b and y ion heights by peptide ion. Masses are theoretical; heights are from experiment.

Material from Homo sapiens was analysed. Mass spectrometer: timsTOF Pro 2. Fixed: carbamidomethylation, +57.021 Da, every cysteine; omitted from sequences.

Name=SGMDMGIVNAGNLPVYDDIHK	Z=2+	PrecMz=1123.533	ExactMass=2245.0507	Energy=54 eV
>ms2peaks
(391.128,454) <b4+>
(512.283,325) <y4+>
(522.169,387) <b5+>
(579.190,233) <b6+>
(627.310,216) <y5+>
(692.274,654) <b7+>
(790.373,999) <y6+>
(791.343,549) <b8+>
(976.423,183) <b10+>
(986.494,491) <y8+>
(1033.444,196) <b11+>
(1213.621,308) <y10+>
(1260.571,308) <b13+>
(1270.643,225) <y11+>
(1341.680,237) <y12+>
(1455.723,516) <y13+>
(1456.692,112) <b15+>
(1554.791,566) <y14+>
$$$$

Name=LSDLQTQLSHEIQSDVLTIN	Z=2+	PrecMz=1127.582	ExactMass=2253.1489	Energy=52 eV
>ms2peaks
(246.145,561) <y2+>
(316.150,497) <b3+>
(347.193,630) <y3+>
(429.234,453) <b4+>
(460.277,684) <y4+>
(557.293,999) <b5+>
(559.345,266) <y5+>
(658.341,512) <b6+>
(761.404,310) <y7+>
(786.399,645) <b7+>
(889.463,49) <y8+>
(899.483,256) <b8+>
(1123.574,54) <b10+>
(1252.617,384) <b11+>
(1365.701,433) <b12+>
(1493.759,44) <b13+>
$$$$

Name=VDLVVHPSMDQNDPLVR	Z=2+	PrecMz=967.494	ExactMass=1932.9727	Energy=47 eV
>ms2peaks
(427.255,330) <b4+>
(484.324,999) <y4+>
(526.324,168) <b5+>
(663.382,391) <b6+>
(713.394,140) <y6+>
(978.508,118) <b9+>
(1093.535,239) <b10+>
(1271.605,220) <y11+>
$$$$

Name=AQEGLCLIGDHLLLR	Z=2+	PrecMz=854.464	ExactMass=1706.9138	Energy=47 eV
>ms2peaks
(386.167,428) <b4+>
(401.287,388) <y3+>
(499.251,580) <b5+>
(514.371,245) <y4+>
(651.430,616) <y5+>
(659.282,321) <b6+>
(766.457,343) <y6+>
(823.478,901) <y7+>
(885.450,192) <b8+>
(936.562,999) <y8+>
(1049.647,312) <y9+>
(1209.677,433) <y10+>
(1307.641,214) <b12+>
(1322.761,299) <y11+>
(1379.783,40) <y12+>
(1420.725,339) <b13+>
(1508.825,187) <y13+>
$$$$

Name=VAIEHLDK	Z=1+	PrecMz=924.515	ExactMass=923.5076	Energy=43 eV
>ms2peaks
(375.224,999) <y3+>
(512.283,863) <y4+>
(550.298,456) <b5+>
(641.325,328) <y5+>
(663.382,607) <b6+>
(754.409,607) <y6+>
(778.409,887) <b7+>
$$$$

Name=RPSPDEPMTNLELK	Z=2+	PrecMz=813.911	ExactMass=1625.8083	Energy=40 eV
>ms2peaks
(260.197,355) <y2+>
(341.193,247) <b3+>
(389.239,162) <y3+>
(502.324,380) <y4+>
(553.273,455) <b5+>
(616.366,199) <y5+>
(682.315,999) <b6+>
(717.414,222) <y6+>
(779.368,91) <b7+>
(910.409,532) <b8+>
(945.507,197) <y8+>
(1011.456,218) <b9+>
(1074.550,397) <y9+>
(1125.499,762) <b10+>
(1189.577,95) <y10+>
(1238.583,149) <b11+>
(1286.630,71) <y11+>
(1367.626,309) <b12+>
(1373.662,91) <y12+>
(1470.714,145) <y13+>
(1480.710,104) <b13+>
$$$$

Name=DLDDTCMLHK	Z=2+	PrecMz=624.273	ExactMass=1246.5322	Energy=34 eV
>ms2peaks
(284.172,846) <y2+>
(528.296,999) <y4+>
(560.220,453) <b5+>
(688.327,453) <y5+>
(720.250,539) <b6+>
(789.375,453) <y6+>
(904.402,333) <y7+>
(1019.428,673) <y8+>
$$$$